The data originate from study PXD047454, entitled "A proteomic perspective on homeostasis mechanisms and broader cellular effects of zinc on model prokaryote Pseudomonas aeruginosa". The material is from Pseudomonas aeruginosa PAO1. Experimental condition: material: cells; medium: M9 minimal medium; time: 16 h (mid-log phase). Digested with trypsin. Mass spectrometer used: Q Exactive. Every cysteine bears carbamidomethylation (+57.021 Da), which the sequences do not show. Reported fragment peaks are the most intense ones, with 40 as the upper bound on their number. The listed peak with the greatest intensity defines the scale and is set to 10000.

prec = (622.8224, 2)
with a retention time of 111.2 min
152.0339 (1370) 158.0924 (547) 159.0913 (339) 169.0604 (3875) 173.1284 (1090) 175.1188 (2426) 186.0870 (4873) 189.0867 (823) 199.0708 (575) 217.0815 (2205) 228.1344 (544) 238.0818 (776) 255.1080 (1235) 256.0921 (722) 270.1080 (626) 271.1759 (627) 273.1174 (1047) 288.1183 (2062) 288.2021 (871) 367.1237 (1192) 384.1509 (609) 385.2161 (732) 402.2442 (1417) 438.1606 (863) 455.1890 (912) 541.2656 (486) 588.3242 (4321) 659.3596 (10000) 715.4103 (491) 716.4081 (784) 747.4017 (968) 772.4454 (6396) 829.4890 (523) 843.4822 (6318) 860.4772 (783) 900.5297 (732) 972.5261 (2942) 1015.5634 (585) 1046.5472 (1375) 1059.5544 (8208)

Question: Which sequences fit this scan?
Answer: GQSEAIAWNLR (0.99)

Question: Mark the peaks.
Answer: 158.0924 a2+, 159.0913 immonium W, 169.0604 b2-NH3+, 175.1188 y1+, 186.0870 b2+, 189.0867 int. SE-CO, 199.0708 int. SE-H2O, 217.0815 int. SE, 228.1344 int. NL, 255.1080 b3-H2O+, 256.0921 b3-NH3+, 270.1080 int. SEA-H2O, 271.1759 y2-NH3+, 273.1174 b3+, 288.1183 int. SEA, 288.2021 y2+, 384.1509 b4-H2O+, 385.2161 y3-NH3+, 402.2442 y3+, 455.1890 b5-H2O+, 588.3242 y4+, 659.3596 y5+, 772.4454 y6+, 843.4822 y7+, 972.5261 y8+, 1059.5544 y9+

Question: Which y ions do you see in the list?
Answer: y1, y2, y3, y4, y5, y6, y7, y8 and y9.

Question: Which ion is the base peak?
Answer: The peak at m/z 659.3596 belongs to y5+, i.e. the last 5 residues (AWNLR), charge 1+.